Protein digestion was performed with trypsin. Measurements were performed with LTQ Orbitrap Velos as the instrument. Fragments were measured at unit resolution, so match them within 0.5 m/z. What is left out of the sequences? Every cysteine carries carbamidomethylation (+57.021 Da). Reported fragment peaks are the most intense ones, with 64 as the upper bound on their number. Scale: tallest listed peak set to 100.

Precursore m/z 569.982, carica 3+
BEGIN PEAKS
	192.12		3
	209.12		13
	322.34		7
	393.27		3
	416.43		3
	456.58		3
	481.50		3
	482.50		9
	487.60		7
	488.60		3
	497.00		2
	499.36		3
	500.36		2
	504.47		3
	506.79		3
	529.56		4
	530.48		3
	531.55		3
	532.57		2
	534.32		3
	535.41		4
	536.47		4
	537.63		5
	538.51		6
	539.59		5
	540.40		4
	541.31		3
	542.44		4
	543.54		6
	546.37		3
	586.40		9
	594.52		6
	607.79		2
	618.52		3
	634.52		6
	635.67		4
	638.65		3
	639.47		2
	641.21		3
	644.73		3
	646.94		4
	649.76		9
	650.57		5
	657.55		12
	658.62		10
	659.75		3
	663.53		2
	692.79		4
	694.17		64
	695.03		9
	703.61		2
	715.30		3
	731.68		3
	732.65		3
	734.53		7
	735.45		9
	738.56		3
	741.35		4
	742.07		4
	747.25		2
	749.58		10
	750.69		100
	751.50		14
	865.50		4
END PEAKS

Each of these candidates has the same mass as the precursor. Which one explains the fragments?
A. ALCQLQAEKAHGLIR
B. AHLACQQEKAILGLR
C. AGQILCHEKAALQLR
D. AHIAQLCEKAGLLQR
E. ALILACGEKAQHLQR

The answer is D, AHIAQLCEKAGLLQR. Counting the matched b and y ions gives 2 for A, 6 for B, 4 for C, 15 for D and 6 for E.

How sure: 99%
Matched peaks: 416.43: y_3, 586.40: y_5, 657.55: y_6, 694.17: y_12²⁺, 750.69: y_13²⁺, 209.12: b_2, 322.34: b_3, 634.52: b_6, 649.76: y_11-H2O²⁺